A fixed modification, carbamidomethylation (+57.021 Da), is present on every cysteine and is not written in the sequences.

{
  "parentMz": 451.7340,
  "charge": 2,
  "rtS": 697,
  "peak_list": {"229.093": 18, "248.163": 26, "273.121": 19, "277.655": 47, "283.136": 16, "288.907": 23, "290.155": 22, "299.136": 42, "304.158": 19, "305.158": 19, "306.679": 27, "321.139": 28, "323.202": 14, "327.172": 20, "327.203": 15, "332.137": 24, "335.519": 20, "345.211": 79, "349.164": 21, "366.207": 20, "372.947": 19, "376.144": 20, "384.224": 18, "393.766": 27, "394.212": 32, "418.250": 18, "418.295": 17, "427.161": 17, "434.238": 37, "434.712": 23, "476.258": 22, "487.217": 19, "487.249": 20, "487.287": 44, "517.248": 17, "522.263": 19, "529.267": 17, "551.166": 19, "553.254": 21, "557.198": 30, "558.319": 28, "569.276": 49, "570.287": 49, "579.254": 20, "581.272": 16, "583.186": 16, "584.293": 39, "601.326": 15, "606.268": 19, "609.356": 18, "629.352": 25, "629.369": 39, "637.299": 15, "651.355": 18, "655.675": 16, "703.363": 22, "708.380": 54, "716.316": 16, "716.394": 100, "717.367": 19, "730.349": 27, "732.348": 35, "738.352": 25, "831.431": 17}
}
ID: ADSAAAAPTK (99%)
Modified residues: none
Molecular formula: C37H63N11O15
Error: +3.3 ppm
Explained intensity: 24%
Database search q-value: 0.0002
Protein match: Xanthine dehydrogenase large subunit (CCNA_02701, A0A0H3CAI4)
Protein positions: 2-11
Protein's organism: Caulobacter vibrioides
Stretches of unproven order: T9-K10
Fragment assignments: 248.163 y2; 345.211 y3; 487.287 y5; 558.319 y6; 629.369 y7; 716.394 y8; 831.431 y9; 487.217 b6; 327.203 y3-H2O; 637.299 b8-H2O; 738.352 b9-H2O

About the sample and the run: The sample analysed here came from Caulobacter vibrioides NA1000. Conditions of this sample: strain: NA1000; material: whole cells. Digested with trypsin. The measurements were made on timsTOF Pro.